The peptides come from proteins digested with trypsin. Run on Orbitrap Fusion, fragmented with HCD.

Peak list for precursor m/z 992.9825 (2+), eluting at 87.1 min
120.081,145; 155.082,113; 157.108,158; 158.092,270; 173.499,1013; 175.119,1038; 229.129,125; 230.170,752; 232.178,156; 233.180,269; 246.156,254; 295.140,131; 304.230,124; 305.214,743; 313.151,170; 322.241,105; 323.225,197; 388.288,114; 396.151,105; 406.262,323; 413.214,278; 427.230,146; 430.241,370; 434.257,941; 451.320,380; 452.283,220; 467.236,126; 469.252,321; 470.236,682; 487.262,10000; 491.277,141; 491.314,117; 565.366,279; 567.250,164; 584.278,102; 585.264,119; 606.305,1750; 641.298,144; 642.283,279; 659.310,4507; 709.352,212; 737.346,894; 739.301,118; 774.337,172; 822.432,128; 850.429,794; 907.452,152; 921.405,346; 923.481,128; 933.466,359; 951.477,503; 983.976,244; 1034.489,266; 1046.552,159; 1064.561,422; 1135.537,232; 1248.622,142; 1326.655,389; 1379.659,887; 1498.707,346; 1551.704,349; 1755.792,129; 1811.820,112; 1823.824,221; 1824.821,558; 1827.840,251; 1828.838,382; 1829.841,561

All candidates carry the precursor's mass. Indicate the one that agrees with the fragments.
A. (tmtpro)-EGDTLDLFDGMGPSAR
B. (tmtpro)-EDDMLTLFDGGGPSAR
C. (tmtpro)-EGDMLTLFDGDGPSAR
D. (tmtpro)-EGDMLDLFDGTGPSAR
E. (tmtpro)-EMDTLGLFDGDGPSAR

Which one? C, (tmtpro)-EGDMLTLFDGDGPSAR.

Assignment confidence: 99%
Peak assignments:
- 175.119: y1
- 246.156: y2
- 430.241: y4
- 487.262: y5
- 659.310: y7
- 774.337: y8
- 921.405: y9
- 1034.489: y10
- 1135.537: y11
- 1248.622: y12
- 1379.659: y13
- 1551.704: y15
- 434.257: b1
- 491.277: b2
- 606.305: b3
- 737.346: b4
- 850.429: b5
- 951.477: b6
- 1064.561: b7
- 1326.655: b9
- 1498.707: b11
- 157.108: y1-18
- 158.092: y1-17
- 229.129: y2-17
- 413.214: y4-17
- 469.252: y5-18
- 470.236: y5-17
- 584.278: y6-18
- 585.264: y6-17
- 641.298: y7-18
- 642.283: y7-17
- 933.466: b6-18
- 1046.552: b7-18
- 406.262: a1
- 709.352: a4
- 822.432: a5
- 923.481: a6
- 983.976: p-18^2+
- 155.082: internal GP
- 313.151: internal GPSA
- 120.081: F immonium
- 305.214: intact tag